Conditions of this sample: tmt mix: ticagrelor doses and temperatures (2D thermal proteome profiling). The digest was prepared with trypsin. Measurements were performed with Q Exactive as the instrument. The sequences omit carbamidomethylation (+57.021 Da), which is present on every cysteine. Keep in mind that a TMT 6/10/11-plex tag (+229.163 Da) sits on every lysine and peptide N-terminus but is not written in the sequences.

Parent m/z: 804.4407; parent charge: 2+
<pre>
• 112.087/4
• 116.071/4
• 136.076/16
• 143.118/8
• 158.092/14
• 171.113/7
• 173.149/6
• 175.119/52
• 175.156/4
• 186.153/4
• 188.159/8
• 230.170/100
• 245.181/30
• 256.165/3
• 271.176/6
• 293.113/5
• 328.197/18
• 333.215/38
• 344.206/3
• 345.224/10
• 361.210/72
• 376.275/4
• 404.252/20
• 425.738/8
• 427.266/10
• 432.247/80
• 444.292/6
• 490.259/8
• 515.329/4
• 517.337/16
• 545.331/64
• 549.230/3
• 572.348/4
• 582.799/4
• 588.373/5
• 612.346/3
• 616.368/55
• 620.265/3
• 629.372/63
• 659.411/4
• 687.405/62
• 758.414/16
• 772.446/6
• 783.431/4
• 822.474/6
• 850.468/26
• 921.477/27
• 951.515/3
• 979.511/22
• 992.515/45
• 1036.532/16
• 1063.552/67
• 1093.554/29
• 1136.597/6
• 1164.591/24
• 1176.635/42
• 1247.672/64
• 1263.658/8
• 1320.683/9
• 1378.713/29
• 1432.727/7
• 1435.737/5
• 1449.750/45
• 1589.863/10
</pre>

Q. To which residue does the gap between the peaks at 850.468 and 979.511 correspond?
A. A difference of 129.043 is observed; it matches glutamate (E), residue mass 129.043.

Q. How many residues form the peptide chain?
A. 14 residues in total.

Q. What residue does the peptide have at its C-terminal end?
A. Arginine (R).

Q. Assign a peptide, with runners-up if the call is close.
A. MALAAYEGGAVGIR (secure)

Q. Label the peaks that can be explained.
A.
175.119,y1 +R
345.224,y3 +GI
444.292,y4 +V
515.329,y5 +A
572.348,y6 +G
629.372,y7 +G
758.414,y8 +E
921.477,y9 +Y
992.515,y10 +A
1063.552,y11 +A
1176.635,y12 +L
1247.672,y13 +A
361.210,b1 +M
432.247,b2 +A
545.331,b3 +L
616.368,b4 +A
687.405,b5 +A
850.468,b6 +Y
979.511,b7 +E
1036.532,b8 +G
1093.554,b9 +G
1164.591,b10 +A
1263.658,b11 +V
1320.683,b12 +G
158.092,y1-NH3
271.176,y2-NH3
328.197,y3-NH3
427.266,y4-NH3
612.346,y7-NH3
333.215,a1
404.252,a2
517.337,a3
588.373,a4
659.411,a5
822.474,a6
951.515,a7
1136.597,a10
143.118,internal-AV-CO
171.113,internal-AV
256.165,internal-ALA
293.113,internal-YE
112.087,immonium R-NH3
136.076,immonium Y
230.170,whole tag

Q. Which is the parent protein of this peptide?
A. Putative N-acetylmannosamine-6-phosphate 2-epimerase (nanE, P65516), residues 27 to 40.

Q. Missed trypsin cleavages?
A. The peptide contains none.

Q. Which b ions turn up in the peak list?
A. b1, b2, b3, b4, b5, b6, b7, b8, b9, b10, b11 and b12.